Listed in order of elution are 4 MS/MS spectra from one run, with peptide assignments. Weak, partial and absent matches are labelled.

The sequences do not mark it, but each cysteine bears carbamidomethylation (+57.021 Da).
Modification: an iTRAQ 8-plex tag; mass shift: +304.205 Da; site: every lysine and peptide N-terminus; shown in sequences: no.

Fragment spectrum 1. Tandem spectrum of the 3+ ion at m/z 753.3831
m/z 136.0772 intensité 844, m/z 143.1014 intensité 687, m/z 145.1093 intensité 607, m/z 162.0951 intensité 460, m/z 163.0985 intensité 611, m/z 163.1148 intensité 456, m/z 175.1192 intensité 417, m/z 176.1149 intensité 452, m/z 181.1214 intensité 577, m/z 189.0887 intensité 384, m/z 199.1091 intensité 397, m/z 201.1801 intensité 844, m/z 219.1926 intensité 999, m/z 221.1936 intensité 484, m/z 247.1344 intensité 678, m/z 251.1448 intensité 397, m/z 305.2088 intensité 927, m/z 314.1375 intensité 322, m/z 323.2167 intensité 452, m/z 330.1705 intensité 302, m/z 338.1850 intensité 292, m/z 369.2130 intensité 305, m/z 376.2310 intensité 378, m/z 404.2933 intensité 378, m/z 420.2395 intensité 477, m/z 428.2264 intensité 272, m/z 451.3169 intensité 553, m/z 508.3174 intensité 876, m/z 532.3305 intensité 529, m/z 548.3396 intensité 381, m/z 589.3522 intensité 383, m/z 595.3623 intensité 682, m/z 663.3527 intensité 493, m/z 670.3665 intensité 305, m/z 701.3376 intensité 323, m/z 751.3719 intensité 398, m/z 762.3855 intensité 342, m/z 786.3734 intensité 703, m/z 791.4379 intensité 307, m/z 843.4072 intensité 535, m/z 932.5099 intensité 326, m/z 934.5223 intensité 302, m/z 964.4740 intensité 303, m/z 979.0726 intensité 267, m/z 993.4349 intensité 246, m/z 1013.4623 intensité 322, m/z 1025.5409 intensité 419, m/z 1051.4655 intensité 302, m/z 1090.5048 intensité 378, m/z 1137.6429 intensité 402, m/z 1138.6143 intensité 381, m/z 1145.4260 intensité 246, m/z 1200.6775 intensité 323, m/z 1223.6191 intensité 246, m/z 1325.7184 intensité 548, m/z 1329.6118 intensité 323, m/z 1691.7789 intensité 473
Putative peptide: unidentified

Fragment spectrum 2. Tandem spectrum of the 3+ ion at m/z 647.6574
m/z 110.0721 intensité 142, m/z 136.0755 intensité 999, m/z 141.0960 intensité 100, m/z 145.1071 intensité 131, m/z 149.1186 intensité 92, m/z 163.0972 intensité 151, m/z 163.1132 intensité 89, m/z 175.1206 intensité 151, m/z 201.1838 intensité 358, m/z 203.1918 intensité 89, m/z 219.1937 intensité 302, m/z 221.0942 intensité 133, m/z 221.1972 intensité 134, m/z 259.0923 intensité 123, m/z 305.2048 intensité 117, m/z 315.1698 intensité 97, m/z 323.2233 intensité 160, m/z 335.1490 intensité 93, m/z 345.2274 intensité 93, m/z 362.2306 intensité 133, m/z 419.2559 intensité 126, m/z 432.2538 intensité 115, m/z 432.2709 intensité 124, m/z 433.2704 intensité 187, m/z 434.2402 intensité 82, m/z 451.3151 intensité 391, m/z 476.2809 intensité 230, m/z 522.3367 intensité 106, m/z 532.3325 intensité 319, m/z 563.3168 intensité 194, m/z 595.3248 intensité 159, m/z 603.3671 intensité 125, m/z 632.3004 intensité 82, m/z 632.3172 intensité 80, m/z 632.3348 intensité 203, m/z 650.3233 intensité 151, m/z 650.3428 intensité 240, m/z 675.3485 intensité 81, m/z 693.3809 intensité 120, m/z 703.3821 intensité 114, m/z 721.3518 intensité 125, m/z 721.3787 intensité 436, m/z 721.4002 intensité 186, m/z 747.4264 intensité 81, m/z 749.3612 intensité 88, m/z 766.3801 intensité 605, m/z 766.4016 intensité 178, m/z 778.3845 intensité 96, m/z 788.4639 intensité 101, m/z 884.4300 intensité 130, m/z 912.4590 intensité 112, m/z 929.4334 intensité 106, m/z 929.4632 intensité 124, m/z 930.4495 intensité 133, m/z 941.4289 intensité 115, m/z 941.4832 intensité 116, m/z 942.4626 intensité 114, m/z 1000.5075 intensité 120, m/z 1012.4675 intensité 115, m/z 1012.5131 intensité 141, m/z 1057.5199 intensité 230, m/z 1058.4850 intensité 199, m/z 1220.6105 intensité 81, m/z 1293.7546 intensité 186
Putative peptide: GNSSAYGAYGNYSLGR
ID confidence: 99%
Calculated monoisotopic mass: 1939.9331 Da; Protein's organism: Arachis hypogaea
Annotation:
m/z 110.0721 intensité 142 ?, m/z 136.0755 intensité 999 Y immonium, m/z 141.0960 intensité 100 ?, m/z 145.1071 intensité 131 ?, m/z 149.1186 intensité 92 ?, m/z 163.0972 intensité 151 ?, m/z 163.1132 intensité 89 ?, m/z 175.1206 intensité 151 y1, m/z 201.1838 intensité 358 ?, m/z 203.1918 intensité 89 ?, m/z 219.1937 intensité 302 ?, m/z 221.0942 intensité 133 ?, m/z 221.1972 intensité 134 ?, m/z 259.0923 intensité 123 ?, m/z 305.2048 intensité 117 ?, m/z 315.1698 intensité 97 ?, m/z 323.2233 intensité 160 ?, m/z 335.1490 intensité 93 ?, m/z 345.2274 intensité 93 y3, m/z 362.2306 intensité 133 b1, m/z 419.2559 intensité 126 ?, m/z 432.2538 intensité 115 y4, m/z 432.2709 intensité 124 ?, m/z 433.2704 intensité 187 ?, m/z 434.2402 intensité 82 ?, m/z 451.3151 intensité 391 ?, m/z 476.2809 intensité 230 b2, m/z 522.3367 intensité 106 ?, m/z 532.3325 intensité 319 ?, m/z 563.3168 intensité 194 b3, m/z 595.3248 intensité 159 y5, m/z 603.3671 intensité 125 ?, m/z 632.3004 intensité 82 ?, m/z 632.3172 intensité 80 ?, m/z 632.3348 intensité 203 b4-H2O, m/z 650.3233 intensité 151 ?, m/z 650.3428 intensité 240 b4, m/z 675.3485 intensité 81 ?, m/z 693.3809 intensité 120 ?, m/z 703.3821 intensité 114 b5-H2O, m/z 721.3518 intensité 125 ?, m/z 721.3787 intensité 436 b5, m/z 721.4002 intensité 186 ?, m/z 747.4264 intensité 81 ?, m/z 749.3612 intensité 88 y7-NH3, m/z 766.3801 intensité 605 y7, m/z 766.4016 intensité 178 ?, m/z 778.3845 intensité 96 ?, m/z 788.4639 intensité 101 ?, m/z 884.4300 intensité 130 b6, m/z 912.4590 intensité 112 ?, m/z 929.4334 intensité 106 y8, m/z 929.4632 intensité 124 ?, m/z 930.4495 intensité 133 ?, m/z 941.4289 intensité 115 ?, m/z 941.4832 intensité 116 b7, m/z 942.4626 intensité 114 ?, m/z 1000.5075 intensité 120 y9, m/z 1012.4675 intensité 115 ?, m/z 1012.5131 intensité 141 b8, m/z 1057.5199 intensité 230 y10, m/z 1058.4850 intensité 199 ?, m/z 1220.6105 intensité 81 ?, m/z 1293.7546 intensité 186 ?

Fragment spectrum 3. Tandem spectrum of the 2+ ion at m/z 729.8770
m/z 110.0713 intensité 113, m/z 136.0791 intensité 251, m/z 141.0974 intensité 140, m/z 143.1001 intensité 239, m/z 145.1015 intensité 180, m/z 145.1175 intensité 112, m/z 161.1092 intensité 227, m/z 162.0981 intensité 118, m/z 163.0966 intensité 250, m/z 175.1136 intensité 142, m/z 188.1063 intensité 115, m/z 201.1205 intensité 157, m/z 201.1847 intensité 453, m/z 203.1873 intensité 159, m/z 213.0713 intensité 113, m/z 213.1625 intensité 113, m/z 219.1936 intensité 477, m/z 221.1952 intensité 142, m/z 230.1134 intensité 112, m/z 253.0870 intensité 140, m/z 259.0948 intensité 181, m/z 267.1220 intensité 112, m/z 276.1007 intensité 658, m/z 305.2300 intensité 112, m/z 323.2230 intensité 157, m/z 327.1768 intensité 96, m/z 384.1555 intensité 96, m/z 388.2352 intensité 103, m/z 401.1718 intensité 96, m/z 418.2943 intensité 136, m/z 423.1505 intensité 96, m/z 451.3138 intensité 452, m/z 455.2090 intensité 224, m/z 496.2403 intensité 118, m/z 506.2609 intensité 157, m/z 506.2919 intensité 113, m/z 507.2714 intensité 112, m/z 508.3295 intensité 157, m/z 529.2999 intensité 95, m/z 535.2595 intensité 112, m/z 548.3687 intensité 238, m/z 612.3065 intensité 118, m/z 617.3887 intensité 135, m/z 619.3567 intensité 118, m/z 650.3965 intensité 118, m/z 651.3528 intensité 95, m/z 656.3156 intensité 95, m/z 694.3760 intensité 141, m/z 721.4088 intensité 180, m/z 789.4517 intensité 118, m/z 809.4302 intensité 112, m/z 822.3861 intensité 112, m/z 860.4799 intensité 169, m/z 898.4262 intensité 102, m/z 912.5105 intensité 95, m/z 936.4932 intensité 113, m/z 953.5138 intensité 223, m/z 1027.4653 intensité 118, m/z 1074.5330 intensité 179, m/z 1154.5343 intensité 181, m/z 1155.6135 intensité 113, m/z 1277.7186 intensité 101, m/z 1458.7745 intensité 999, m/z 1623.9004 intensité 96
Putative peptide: none found

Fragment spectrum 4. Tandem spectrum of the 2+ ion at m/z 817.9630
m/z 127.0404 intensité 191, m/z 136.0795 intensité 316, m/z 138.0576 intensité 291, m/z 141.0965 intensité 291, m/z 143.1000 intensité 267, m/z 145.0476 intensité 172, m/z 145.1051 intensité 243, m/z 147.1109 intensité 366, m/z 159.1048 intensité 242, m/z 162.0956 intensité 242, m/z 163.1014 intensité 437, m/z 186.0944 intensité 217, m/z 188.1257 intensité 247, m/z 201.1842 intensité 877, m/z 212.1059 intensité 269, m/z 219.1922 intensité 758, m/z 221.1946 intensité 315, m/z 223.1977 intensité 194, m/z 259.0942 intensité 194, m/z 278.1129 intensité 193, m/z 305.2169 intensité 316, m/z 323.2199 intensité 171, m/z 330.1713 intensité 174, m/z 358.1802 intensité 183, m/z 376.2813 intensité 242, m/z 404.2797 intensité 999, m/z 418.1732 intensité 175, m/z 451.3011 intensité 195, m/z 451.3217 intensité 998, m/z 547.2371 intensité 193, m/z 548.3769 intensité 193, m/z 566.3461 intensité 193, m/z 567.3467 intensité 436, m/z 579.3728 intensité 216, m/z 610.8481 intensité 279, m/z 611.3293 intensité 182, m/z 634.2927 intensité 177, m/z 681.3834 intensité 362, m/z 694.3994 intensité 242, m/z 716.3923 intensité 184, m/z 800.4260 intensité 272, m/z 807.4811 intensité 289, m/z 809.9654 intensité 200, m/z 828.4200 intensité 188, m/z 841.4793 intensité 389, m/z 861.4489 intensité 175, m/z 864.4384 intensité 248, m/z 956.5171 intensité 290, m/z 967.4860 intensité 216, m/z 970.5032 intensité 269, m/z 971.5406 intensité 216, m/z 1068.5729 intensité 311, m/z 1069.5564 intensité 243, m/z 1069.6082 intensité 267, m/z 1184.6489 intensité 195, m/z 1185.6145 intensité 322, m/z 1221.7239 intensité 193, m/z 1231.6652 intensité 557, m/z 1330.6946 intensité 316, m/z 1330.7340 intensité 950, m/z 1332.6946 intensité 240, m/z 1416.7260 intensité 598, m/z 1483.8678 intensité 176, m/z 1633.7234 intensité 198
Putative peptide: VYNFQLDK
ID confidence: 85%
Calculated monoisotopic mass: 1633.9289 Da
Annotation:
m/z 127.0404 intensité 191 ?, m/z 136.0795 intensité 316 ?, m/z 138.0576 intensité 291 ?, m/z 141.0965 intensité 291 ?, m/z 143.1000 intensité 267 ?, m/z 145.0476 intensité 172 ?, m/z 145.1051 intensité 243 ?, m/z 147.1109 intensité 366 ?, m/z 159.1048 intensité 242 ?, m/z 162.0956 intensité 242 ?, m/z 163.1014 intensité 437 ?, m/z 186.0944 intensité 217 ?, m/z 188.1257 intensité 247 ?, m/z 201.1842 intensité 877 ?, m/z 212.1059 intensité 269 ?, m/z 219.1922 intensité 758 ?, m/z 221.1946 intensité 315 ?, m/z 223.1977 intensité 194 ?, m/z 259.0942 intensité 194 ?, m/z 278.1129 intensité 193 ?, m/z 305.2169 intensité 316 ?, m/z 323.2199 intensité 171 ?, m/z 330.1713 intensité 174 ?, m/z 358.1802 intensité 183 ?, m/z 376.2813 intensité 242 a1, m/z 404.2797 intensité 999 b1, m/z 418.1732 intensité 175 ?, m/z 451.3011 intensité 195 ?, m/z 451.3217 intensité 998 y1, m/z 547.2371 intensité 193 ?, m/z 548.3769 intensité 193 ?, m/z 566.3461 intensité 193 y2, m/z 567.3467 intensité 436 b2, m/z 579.3728 intensité 216 ?, m/z 610.8481 intensité 279 ?, m/z 611.3293 intensité 182 ?, m/z 634.2927 intensité 177 ?, m/z 681.3834 intensité 362 b3, m/z 694.3994 intensité 242 ?, m/z 716.3923 intensité 184 ?, m/z 800.4260 intensité 272 ?, m/z 807.4811 intensité 289 y4, m/z 809.9654 intensité 200 ?, m/z 828.4200 intensité 188 ?, m/z 841.4793 intensité 389 ?, m/z 861.4489 intensité 175 ?, m/z 864.4384 intensité 248 ?, m/z 956.5171 intensité 290 b5, m/z 967.4860 intensité 216 ?, m/z 970.5032 intensité 269 ?, m/z 971.5406 intensité 216 ?, m/z 1068.5729 intensité 311 ?, m/z 1069.5564 intensité 243 ?, m/z 1069.6082 intensité 267 b6, m/z 1184.6489 intensité 195 b7, m/z 1185.6145 intensité 322 ?, m/z 1221.7239 intensité 193 ?, m/z 1231.6652 intensité 557 y7, m/z 1330.6946 intensité 316 ?, m/z 1330.7340 intensité 950 ?, m/z 1332.6946 intensité 240 ?, m/z 1416.7260 intensité 598 ?, m/z 1483.8678 intensité 176 ?, m/z 1633.7234 intensité 198 ?

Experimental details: The sample was obtained from Arachis hypogaea. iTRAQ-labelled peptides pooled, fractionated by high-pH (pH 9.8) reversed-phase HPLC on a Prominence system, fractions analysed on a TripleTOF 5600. Enzymatic digestion was performed using trypsin. Spectrometer: TripleTOF 5600.